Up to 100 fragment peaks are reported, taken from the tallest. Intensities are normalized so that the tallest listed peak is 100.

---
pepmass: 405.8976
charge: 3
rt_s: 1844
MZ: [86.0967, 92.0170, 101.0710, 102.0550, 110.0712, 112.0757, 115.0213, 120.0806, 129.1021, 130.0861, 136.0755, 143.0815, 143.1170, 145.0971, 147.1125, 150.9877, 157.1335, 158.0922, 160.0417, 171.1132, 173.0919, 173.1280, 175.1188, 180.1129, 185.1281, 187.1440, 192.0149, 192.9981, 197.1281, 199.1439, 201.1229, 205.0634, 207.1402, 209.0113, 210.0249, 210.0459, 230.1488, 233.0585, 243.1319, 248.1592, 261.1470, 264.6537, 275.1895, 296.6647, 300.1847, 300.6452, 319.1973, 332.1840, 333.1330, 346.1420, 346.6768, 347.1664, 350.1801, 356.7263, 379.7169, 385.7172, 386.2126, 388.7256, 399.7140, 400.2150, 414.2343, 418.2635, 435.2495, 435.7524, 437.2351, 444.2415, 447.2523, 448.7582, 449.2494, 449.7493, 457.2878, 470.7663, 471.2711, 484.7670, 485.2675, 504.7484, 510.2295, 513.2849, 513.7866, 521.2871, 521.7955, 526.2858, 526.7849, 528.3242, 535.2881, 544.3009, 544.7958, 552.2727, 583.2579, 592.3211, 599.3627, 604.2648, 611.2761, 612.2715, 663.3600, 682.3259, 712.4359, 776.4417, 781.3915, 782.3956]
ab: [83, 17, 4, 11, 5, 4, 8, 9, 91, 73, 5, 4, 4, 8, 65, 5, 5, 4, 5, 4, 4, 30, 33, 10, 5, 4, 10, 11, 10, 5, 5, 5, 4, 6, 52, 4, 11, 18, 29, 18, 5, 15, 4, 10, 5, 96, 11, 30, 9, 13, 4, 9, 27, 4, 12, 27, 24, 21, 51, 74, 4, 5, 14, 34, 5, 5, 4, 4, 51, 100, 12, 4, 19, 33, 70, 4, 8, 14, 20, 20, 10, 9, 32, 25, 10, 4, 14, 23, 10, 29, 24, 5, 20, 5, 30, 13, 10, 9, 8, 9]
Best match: GRRDDVVVATK (confident, 99%)
Modifications: none; Molecular formula: C50H90N18O17; Calculated mass: 1214.6731 Da; Matched intensity: 33%; Cleavages seen: 7 of 10; From protein: Aldo/keto reductase (RAM_46730, A0A9R0P7Y6); Protein positions: 69-79; Species: Amycolatopsis mediterranei; Observed mass: 1214.671 Da; Order taken from the database: G1-D4
Peak annotations: 129.10 y1-18 | 130.09 y1-17 | 147.11 y1 | 201.12 y4-17(2+) | 230.15 y2-18 | 243.13 b4(2+) | 248.16 y2 | 300.65 b5(2+) | 319.20 y3 | 350.18 b6(2+) | 399.71 b7(2+) | 418.26 y4 | 449.25 b8(2+) | 484.77 b9(2+) | 526.29 b10-18(2+) | 535.29 b10(2+) | 583.26 b5-17 | 682.33 b6-17 | 781.39 b7-17

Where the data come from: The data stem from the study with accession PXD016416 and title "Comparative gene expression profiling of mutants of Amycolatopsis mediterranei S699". Biological source: Amycolatopsis mediterranei S699. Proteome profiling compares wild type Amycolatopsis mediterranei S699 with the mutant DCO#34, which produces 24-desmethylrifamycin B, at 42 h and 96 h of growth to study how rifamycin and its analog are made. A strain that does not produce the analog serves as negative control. Digestion: trypsin. Instrument for these spectra: Q Exactive.